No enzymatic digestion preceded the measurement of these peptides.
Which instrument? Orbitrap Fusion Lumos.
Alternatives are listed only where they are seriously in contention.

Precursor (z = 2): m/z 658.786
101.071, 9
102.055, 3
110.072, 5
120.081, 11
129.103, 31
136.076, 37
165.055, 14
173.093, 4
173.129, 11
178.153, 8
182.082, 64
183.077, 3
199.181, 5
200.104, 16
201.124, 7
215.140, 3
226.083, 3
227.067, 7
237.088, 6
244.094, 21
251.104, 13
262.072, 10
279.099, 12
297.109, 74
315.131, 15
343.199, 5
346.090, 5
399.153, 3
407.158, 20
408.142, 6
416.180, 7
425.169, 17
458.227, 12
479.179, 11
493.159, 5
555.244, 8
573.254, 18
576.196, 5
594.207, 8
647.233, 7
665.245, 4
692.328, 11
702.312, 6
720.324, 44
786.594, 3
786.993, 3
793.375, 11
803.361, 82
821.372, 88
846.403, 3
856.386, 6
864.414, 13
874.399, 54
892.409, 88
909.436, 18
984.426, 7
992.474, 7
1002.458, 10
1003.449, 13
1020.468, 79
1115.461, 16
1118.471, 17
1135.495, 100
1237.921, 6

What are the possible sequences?
#1 KVDDDFTAQDY (99%)

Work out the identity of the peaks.
101.07	immonium Q
120.08	immonium F
136.08	immonium Y
173.09	int TA
182.08	y1
200.10	int AQ
244.09	int QD
279.10	y2-H2O
297.11	y2
315.13	int AQD
343.20	b3
346.09	int DDD
407.16	y3-H2O
408.14	y3-NH3
416.18	int TAQD
425.17	y3
458.23	b4
479.18	y4-NH3
493.16	int DDDF
555.24	b5-H2O
573.25	b5
692.33	a6
702.31	b6-H2O
720.32	b6
793.38	a7
803.36	b7-H2O
821.37	b7
864.41	a8
874.40	b8-H2O
892.41	b8
992.47	a9
1002.46	b9-H2O
1003.45	b9-NH3
1020.47	b9
1118.47	b10-NH3
1135.50	b10

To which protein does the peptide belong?
Cytokine receptor-like factor 3 (CRLF3, Q8IUI8), residues 201 to 211.